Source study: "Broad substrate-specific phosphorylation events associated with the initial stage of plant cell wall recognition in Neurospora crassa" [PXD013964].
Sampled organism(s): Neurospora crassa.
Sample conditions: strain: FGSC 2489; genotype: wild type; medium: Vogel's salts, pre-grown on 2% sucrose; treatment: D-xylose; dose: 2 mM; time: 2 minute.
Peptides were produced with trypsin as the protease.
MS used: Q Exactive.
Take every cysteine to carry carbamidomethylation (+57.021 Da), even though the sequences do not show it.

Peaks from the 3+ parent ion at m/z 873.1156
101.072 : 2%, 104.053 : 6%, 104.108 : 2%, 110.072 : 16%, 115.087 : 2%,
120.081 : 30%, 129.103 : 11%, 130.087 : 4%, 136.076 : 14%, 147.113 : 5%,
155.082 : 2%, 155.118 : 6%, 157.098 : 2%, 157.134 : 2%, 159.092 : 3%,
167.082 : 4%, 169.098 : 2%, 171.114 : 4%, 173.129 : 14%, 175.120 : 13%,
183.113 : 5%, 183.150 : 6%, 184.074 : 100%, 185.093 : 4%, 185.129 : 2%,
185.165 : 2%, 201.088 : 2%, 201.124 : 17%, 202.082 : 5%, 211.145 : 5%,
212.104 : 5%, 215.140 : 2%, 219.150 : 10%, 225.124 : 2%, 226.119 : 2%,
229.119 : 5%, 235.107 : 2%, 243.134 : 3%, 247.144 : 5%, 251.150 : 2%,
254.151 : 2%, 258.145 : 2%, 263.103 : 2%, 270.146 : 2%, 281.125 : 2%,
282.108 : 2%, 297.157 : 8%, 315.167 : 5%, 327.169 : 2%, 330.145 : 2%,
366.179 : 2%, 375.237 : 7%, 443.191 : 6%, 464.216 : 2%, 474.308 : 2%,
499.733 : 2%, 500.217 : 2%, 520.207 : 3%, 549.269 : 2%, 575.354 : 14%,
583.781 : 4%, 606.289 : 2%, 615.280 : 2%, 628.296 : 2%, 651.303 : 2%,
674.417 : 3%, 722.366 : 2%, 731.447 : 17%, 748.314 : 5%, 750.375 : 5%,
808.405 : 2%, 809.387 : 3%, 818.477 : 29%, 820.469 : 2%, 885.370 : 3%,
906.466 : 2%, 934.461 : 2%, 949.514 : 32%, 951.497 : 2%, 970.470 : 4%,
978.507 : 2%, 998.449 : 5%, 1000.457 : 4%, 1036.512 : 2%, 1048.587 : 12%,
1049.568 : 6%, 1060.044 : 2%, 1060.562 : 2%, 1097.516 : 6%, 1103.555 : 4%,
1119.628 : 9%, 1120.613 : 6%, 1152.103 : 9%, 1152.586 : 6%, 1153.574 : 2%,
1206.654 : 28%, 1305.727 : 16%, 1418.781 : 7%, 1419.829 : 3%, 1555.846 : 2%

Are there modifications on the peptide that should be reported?
Yes. Present: deamidation on N10.

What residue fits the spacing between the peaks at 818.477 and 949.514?
The gap is 131.037, which matches methionine (M), residue mass 131.040.

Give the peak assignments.
mz,ion
175.120,y1 +R
375.237,y3 +SL
474.308,y4 +V
575.354,y5 +T
674.417,y6 +V
731.447,y7 +G
818.477,y8 +S
949.514,y9 +M
1048.587,y10 +V
1119.628,y11 +A
1206.654,y12 +S
1305.727,y13 +V
1418.781,y14 +L
1555.846,y15 +H
978.507,y19++
1060.044,y20++ +Y
1103.555,y21++ +S
1152.103,y22++ +P
201.124,b2 +LS
315.167,b3 +N
183.113,b2-H2O
297.157,b3-H2O
173.129,a2
129.103,int GV-CO
157.098,int GV
167.082,int PS-H2O
171.114,int AV
184.074,int SN-H2O
185.093,int PS
202.082,int SN
212.104,int NP
229.119,int DL
251.150,int HL
258.145,int VSA
366.179,int LN(deam)H
520.207,int PSYGD
104.053,M immonium
110.072,H immonium
136.076,Y immonium

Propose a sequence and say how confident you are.
LSNPSYGDLN(deam)HLVSAVMSGVTVSLR
How sure: good, 90%